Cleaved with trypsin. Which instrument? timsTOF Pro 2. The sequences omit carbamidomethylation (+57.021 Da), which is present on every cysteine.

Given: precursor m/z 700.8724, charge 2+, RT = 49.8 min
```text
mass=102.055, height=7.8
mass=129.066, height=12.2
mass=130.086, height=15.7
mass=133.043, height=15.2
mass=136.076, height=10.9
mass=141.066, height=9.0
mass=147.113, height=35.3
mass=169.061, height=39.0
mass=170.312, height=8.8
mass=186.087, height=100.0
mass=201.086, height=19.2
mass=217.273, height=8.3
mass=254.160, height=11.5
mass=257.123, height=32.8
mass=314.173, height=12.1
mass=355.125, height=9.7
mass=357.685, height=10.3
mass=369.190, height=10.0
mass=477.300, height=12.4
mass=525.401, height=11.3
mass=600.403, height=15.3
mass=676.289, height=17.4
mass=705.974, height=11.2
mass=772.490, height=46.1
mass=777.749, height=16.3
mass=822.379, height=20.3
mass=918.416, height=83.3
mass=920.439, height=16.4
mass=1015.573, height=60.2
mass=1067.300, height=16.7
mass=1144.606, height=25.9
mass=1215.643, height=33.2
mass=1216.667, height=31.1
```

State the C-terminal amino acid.
Lysine, written K.

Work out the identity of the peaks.
b_2	186.09
y_9	1015.57
y_7	772.49
b_2-NH3	169.06
y_1	147.11
y_11	1215.64
b_3	257.12
y_10	1144.61
int. AE	201.09
y_1-NH3	130.09
y_5	600.40
immonium E	102.06

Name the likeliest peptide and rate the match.
GQAEDQTALNLIK 99%

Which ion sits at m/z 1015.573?
m/z 1015.573 is assigned as y_9, that is, the last 9 residues (DQTALNLIK), charge 1+.

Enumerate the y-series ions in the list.
y1, y5, y7, y9, y10 and y11.

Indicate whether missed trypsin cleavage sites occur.
Zero.